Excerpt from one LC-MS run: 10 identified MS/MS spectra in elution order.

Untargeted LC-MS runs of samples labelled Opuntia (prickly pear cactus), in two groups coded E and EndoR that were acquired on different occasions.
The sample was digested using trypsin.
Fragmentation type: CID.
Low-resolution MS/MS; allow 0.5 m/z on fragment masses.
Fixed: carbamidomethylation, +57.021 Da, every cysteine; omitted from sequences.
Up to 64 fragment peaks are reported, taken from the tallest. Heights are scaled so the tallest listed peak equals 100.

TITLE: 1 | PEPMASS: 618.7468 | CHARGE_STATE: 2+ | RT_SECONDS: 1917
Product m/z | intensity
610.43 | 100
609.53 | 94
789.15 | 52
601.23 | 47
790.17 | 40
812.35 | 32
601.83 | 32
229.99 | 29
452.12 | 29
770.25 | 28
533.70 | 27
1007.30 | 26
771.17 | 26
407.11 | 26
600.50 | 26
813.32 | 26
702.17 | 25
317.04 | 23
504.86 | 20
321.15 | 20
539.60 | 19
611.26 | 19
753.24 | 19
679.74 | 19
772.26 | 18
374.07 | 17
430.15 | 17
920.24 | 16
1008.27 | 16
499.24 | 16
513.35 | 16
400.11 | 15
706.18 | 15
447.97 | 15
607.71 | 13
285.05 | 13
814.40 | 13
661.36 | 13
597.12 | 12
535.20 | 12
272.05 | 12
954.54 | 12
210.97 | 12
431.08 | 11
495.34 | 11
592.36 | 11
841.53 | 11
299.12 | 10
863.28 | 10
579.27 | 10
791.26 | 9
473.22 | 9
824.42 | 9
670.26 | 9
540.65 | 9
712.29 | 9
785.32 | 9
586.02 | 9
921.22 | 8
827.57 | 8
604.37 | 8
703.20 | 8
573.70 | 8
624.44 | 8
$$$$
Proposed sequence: DNSMSSYMSSK (prob. 99%)
Modified residues: none
Explained peaks: {"parent-H2O 2+": 609.53, "y7": 789.15, "b2": 229.99, "y4": 452.12, "y9": 1007.30, "y6": 702.17, "b3": 317.04, "y3": 321.15, "b4-H2O": 430.15, "y8": 920.24, "y9 iso1": 1008.27, "b4": 447.97, "b5": 535.20, "b7": 785.32, "y8 iso1": 921.22, "y6 iso1": 703.20}

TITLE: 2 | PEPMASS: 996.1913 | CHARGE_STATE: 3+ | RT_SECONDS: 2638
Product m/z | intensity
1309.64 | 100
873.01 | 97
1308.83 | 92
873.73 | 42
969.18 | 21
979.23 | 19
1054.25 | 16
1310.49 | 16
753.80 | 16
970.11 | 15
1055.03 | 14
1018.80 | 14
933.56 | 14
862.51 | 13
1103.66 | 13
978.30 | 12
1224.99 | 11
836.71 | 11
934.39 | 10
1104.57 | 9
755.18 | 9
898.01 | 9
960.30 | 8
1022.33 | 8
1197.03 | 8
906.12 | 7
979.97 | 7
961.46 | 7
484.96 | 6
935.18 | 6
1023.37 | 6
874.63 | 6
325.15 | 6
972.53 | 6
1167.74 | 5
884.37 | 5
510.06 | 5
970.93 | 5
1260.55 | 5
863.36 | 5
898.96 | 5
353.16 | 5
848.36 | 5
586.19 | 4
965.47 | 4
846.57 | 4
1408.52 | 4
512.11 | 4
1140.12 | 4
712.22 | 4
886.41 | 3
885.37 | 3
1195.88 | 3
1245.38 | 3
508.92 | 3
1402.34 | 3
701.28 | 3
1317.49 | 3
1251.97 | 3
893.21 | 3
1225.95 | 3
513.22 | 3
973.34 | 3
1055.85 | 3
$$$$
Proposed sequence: LASVPAGGGAVAVAAAPAGGAAAAGGAAAEPAKEEK (prob. 90%)
Modified residues: none
Explained peaks: {"y32 3+": 873.01, "y32 2+": 1308.83, "y23 2+": 969.18, "y25 2+": 1054.25, "y24 2+": 1018.80, "y22 2+ or b12-H2O": 933.56, "y20 2+ or b11-H2O": 862.51, "y26 2+ or b14-H2O": 1103.66, "y30 2+": 1224.99, "y21 2+": 898.01, "y23-H2O 2+ or y23-NH3 2+": 960.30, "y28 2+": 1167.74, "b4-H2O": 353.16, "y6": 701.28}

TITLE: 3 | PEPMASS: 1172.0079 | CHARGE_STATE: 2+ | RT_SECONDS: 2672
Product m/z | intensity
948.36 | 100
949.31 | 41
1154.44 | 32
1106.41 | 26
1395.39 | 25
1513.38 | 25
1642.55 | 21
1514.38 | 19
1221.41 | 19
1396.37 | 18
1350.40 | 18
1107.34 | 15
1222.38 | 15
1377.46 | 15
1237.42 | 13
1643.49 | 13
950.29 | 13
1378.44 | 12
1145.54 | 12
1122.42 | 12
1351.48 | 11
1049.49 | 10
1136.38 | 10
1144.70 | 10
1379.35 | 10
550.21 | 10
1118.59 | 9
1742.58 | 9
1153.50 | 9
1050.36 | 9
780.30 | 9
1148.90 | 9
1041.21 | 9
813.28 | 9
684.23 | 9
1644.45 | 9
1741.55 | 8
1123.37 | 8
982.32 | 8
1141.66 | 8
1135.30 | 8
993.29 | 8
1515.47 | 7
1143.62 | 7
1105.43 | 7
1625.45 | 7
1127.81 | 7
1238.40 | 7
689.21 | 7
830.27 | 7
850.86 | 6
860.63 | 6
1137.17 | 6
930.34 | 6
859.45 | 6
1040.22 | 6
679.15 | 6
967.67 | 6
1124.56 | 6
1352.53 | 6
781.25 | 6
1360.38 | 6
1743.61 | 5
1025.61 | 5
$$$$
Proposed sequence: MLNDGAVEYEDGTPATESQMGK (prob. 99%)
Modified residues: none
Explained peaks: {"y9": 948.36, "y9 iso1": 949.31, "y11": 1106.41, "b13": 1395.39, "y15": 1642.55, "y12": 1221.41, "b13 iso1": 1396.37, "y13": 1350.40, "y11 iso1": 1107.34, "y12 iso1": 1222.38, "b13-H2O": 1377.46, "b11": 1237.42, "y15 iso1": 1643.49, "b10": 1122.42, "y13 iso1": 1351.48, "y10": 1049.49, "y5": 550.21, "y16 iso1": 1742.58, "y7": 780.30, "b8-NH3": 813.28, "b7-NH3": 684.23, "y16": 1741.55, "b10 iso1": 1123.37, "b9": 993.29, "b10-NH3": 1105.43, "b11 iso1": 1238.40, "b8": 830.27, "y9-H2O": 930.34, "y6": 679.15, "y7 iso1": 781.25}

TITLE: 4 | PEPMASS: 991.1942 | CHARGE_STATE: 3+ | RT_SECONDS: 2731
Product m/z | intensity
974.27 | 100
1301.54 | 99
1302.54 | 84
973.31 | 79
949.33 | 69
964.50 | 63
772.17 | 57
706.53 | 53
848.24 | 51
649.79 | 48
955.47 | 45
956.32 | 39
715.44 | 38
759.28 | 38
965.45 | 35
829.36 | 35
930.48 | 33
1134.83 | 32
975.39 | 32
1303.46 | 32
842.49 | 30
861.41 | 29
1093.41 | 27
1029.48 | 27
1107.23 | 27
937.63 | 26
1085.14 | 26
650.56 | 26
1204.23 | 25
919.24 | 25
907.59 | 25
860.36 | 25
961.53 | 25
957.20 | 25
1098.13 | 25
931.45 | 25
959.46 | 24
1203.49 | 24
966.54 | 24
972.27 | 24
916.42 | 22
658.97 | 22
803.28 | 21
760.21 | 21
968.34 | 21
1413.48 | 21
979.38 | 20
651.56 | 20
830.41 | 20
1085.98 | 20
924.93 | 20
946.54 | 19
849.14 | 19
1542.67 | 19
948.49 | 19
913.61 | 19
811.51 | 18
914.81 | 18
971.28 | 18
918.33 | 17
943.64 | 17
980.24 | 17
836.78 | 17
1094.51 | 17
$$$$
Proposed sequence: SLNDHHVLLEGTLLKPNMVTPGSENKK (prob. 99%)
Modified residues: none
Explained peaks: {"y12": 1301.54, "y12 iso1": 1302.54, "y14 2+ or b14 2+": 772.17, "y23 3+": 848.24, "y13 2+ or b13 2+": 715.44, "y7": 759.28, "y21 2+": 1134.83, "b9": 1029.48, "b20 2+": 1107.23, "y20 2+": 1085.14, "y17 2+": 907.59, "y8": 860.36, "b20-H2O 2+": 1098.13, "y9": 959.46, "y22 2+": 1203.49, "y18 2+": 972.27, "b8": 916.42, "b12 2+": 658.97, "b7": 803.28, "y7 iso1": 760.21, "b26 2+": 1413.48, "y14 or b14": 1542.67}

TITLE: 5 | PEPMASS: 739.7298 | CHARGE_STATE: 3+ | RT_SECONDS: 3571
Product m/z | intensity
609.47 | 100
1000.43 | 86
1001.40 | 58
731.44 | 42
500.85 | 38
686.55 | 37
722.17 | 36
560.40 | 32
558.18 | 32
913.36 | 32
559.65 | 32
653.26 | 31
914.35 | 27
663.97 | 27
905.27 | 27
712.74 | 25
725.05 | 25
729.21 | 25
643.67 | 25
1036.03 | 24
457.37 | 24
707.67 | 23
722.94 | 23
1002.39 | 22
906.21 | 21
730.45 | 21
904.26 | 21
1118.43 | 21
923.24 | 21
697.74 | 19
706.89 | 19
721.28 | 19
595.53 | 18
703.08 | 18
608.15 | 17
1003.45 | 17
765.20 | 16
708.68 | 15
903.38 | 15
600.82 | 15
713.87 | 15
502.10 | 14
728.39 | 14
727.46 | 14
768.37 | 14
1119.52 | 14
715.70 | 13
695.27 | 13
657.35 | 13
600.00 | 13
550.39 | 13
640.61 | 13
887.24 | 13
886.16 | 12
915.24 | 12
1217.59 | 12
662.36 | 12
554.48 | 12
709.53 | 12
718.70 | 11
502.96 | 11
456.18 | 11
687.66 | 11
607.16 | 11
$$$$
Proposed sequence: RVVTIDGYVDVSPNEEALLK (prob. 90%)
Modified residues: none
Explained peaks: {"b11 2+": 609.47, "y9": 1000.43, "y9 iso1": 1001.40, "y9 2+": 500.85, "y8": 913.36, "b10 2+": 559.65, "b12 2+": 653.26, "b19 2+": 1036.03, "y8 2+": 457.37, "b10": 1118.43, "b17 2+ or y17-H2O 2+": 923.24, "y11 2+": 608.15, "b10 iso1": 1119.52, "y12 2+": 657.35, "y10 2+": 550.39, "b11": 1217.59, "b4": 456.18}

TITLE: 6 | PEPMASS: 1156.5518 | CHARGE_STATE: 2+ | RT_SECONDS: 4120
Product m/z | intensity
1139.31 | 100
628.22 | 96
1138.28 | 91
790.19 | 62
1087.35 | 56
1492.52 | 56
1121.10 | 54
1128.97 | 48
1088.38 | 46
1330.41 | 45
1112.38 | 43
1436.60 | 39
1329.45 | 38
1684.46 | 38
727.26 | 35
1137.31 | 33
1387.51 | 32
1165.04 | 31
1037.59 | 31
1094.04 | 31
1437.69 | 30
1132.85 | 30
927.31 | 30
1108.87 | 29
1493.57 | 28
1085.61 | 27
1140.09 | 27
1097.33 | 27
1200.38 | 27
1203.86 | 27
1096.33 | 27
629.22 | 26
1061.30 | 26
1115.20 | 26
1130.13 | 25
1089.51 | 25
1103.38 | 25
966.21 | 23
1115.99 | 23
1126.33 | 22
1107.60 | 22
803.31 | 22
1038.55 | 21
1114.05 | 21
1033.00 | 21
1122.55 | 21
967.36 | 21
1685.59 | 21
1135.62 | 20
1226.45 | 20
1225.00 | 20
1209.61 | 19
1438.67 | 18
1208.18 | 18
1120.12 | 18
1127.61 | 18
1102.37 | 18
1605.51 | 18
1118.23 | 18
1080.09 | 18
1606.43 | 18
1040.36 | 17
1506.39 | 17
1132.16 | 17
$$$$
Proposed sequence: YMVANQLYELCEAVGPEPTK (prob. 90%)
Modified residues: only the fixed ones
Explained peaks: {"y6": 628.22, "y10": 1087.35, "y13": 1492.52, "y10 iso1": 1088.38, "b9": 1112.38, "y12": 1329.45, "y7": 727.26, "y9": 927.31, "y13 iso1": 1493.57, "y11": 1200.38, "y6 iso1": 629.22, "b8-NH3": 966.21, "b7-NH3 or y14 2+": 803.31, "y14": 1605.51, "y14 iso1": 1606.43}

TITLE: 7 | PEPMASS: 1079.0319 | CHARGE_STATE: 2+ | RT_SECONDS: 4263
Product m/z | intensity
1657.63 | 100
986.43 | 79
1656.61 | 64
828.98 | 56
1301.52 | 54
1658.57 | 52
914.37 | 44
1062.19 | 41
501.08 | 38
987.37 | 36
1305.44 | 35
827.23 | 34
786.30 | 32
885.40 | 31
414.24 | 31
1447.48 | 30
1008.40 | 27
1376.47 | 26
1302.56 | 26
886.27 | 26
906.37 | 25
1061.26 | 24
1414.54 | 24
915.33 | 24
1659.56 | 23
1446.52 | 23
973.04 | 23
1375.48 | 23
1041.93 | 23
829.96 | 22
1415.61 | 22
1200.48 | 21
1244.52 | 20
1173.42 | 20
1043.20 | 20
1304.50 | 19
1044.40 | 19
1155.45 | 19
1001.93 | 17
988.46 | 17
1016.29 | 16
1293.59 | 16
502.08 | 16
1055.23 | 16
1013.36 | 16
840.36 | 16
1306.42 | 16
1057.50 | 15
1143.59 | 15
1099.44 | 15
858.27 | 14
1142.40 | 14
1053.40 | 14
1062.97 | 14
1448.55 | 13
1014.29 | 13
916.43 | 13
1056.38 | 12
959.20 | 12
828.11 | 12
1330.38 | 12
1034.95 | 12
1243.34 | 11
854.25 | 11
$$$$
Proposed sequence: DNSALPIAAYQVSGEYSMIK (prob. 90%)
Modified residues: none
Explained peaks: {"y15": 1656.61, "y15 2+": 828.98, "y8": 914.37, "b5": 501.08, "y7": 827.23, "y16 2+": 885.40, "y8 iso1": 915.33, "y13": 1446.52, "y12": 1375.48, "y11": 1304.50, "b10": 1016.29, "b5 iso1": 502.08, "y9": 1013.36, "y7 iso1": 828.11, "b13": 1330.38, "b12": 1243.34}

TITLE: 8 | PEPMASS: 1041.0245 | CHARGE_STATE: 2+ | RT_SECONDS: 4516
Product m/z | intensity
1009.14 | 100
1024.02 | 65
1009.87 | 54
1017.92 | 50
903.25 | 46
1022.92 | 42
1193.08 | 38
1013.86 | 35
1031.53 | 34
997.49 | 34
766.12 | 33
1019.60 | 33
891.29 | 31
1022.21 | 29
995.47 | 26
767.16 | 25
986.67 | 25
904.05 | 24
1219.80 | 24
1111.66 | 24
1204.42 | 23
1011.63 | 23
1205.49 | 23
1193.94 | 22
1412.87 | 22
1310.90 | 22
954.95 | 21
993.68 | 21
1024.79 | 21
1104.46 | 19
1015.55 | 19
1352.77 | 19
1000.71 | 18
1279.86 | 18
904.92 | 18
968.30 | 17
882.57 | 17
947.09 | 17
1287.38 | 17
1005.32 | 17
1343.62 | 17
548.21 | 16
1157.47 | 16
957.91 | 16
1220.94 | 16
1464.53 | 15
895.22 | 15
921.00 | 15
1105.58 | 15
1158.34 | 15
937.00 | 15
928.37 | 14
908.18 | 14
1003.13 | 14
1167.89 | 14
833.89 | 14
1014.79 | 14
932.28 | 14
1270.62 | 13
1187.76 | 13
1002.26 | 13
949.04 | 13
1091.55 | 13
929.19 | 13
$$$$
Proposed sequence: FGIVEALM(ox)TTVHSMTATQK (prob. 90%)
Modified residues: oxidation on M8
Explained peaks: {"y8": 903.25, "parent-H2O 2+": 1031.53, "y7": 766.12, "y11": 1204.42, "y16 2+": 882.57, "y5": 548.21, "y13": 1464.53, "y9": 1002.26}

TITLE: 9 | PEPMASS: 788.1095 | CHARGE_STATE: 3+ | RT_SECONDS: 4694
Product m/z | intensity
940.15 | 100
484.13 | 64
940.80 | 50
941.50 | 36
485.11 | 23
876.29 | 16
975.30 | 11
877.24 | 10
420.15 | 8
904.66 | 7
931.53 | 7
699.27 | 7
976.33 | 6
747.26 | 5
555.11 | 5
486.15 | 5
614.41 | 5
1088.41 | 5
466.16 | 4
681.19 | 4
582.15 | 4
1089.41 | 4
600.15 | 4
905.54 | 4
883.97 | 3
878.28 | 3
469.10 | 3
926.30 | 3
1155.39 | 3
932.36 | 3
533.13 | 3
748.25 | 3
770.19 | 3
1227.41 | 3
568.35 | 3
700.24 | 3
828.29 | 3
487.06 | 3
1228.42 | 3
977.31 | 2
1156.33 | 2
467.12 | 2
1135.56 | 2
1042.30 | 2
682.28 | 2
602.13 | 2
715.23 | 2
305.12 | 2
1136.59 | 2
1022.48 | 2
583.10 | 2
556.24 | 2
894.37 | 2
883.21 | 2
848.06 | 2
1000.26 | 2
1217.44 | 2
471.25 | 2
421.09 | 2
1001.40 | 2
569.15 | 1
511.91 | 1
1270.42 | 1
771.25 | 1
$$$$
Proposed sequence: KGGLNVGAVLILPEGFELAPPDR (prob. 90%)
Modified residues: none
Explained peaks: {"b19 2+": 940.15, "y4": 484.13, "y4 iso1": 485.11, "b18 2+": 904.66, "y11 2+": 614.41, "y4-H2O": 466.16, "b12 2+": 568.35, "b12": 1135.56, "b12 iso1": 1136.59}

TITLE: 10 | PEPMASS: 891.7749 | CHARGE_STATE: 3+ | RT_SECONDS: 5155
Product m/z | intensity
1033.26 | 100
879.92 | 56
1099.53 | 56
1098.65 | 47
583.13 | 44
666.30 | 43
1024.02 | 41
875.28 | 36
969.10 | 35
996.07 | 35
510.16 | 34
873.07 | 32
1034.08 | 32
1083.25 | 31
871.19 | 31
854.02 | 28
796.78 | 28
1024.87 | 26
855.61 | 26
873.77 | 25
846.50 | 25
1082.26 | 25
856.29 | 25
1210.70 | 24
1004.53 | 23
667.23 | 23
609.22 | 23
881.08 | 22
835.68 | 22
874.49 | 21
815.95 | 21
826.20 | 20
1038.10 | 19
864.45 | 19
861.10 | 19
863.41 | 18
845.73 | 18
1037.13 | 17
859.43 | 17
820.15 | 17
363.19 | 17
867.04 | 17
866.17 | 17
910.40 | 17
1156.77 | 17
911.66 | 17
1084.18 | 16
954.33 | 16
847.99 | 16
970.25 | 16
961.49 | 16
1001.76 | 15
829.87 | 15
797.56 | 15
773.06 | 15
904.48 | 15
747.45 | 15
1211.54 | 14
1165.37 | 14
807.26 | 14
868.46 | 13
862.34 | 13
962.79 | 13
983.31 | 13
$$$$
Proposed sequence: NPEEIPWGQAGAEIVVESTGVFTDK (prob. 90%)
Modified residues: none
Explained peaks: {"b20 2+": 1033.26, "b5": 583.13, "y6": 666.30, "b20-H2O 2+": 1024.02, "y4": 510.16, "y10 or b21 2+": 1082.26, "b19 2+": 1004.53, "y6 iso1": 667.23, "y5": 609.22, "b16 2+": 845.73, "y3": 363.19, "b7": 866.17, "b17 2+": 910.40, "y18 2+": 904.48, "y9": 983.31}